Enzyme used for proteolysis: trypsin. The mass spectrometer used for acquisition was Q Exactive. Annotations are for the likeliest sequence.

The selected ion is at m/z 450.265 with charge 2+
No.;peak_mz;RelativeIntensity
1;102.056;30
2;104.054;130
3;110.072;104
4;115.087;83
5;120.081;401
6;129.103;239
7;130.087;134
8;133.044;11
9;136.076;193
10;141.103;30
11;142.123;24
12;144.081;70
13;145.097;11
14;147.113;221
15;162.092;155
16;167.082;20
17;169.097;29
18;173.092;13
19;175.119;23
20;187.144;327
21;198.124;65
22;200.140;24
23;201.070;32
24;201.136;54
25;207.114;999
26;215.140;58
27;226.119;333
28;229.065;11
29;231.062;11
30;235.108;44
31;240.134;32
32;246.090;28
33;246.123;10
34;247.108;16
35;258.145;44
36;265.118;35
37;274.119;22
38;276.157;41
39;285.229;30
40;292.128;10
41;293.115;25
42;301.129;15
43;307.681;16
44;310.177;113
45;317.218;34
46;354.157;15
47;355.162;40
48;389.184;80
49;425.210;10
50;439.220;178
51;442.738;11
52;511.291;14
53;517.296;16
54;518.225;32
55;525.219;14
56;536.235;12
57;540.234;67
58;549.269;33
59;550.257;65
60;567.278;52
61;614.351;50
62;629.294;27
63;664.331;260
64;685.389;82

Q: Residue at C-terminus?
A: It is lysine (K).

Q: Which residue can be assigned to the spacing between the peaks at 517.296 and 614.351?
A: Taking the difference yields 97.055, in agreement with proline (P), residue mass 97.053.

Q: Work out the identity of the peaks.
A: y1 at 147.113, y3 at 317.218, y5 at 517.296, y6 at 614.351, y6++ at 307.681, y7 at 685.389, b2 at 215.140, y1-H2O at 129.103, y1-NH3 at 130.087, a2 at 187.144, imm E at 102.056

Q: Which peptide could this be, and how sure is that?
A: TIAPAEGLK (99%)

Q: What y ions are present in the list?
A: y1, y3, y5, y6 and y7.

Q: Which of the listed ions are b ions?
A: b2.